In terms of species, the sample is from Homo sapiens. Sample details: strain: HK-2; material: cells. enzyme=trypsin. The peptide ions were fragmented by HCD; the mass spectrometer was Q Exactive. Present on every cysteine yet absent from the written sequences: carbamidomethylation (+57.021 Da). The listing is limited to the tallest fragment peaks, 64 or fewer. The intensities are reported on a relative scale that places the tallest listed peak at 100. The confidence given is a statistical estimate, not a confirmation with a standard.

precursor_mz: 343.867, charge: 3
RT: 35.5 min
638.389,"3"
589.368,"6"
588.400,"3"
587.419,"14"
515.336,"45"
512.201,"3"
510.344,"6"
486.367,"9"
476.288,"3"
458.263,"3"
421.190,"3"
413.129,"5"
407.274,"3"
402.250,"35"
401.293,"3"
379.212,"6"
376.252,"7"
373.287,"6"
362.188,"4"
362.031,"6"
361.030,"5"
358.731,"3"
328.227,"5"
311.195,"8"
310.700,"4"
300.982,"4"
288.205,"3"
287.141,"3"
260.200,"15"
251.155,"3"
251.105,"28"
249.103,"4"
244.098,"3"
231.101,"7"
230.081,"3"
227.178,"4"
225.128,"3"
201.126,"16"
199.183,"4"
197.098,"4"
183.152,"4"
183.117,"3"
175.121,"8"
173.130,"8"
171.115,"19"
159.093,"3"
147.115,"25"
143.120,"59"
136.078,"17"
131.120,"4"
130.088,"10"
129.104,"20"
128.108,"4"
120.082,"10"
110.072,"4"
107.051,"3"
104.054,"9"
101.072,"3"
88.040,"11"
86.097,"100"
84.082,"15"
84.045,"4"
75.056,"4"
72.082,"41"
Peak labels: y1 +K 147.115 | y2 +L 260.200 | y3 +I 373.287 | y4 +H 510.344 | y6++ +LQ 376.252 | y1-H2O 129.104 | y1-NH3 130.088 | y5-NH3++ 311.195 | a1 88.040 | a2 251.105 | int LQH 379.212 | imm Q-NH3 84.045 | imm K-NH3 84.082 | imm L/I 86.097 | imm Q 101.072 | imm H 110.072 | imm Y 136.078
Sequence: DYLQHILK
How sure: very likely
Molecular formula: C48H76N12O13 | Matched intensity: 41% | Backbone bonds with an ion: 5 of 7 | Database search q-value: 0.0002 | From protein: Coatomer subunit beta (COPB1, P53618) | Position in protein: 864-871 | Species: Homo sapiens | Neutral mass: 1028.579 Da | Stretches of unproven order: D1-Y2, L3-Q4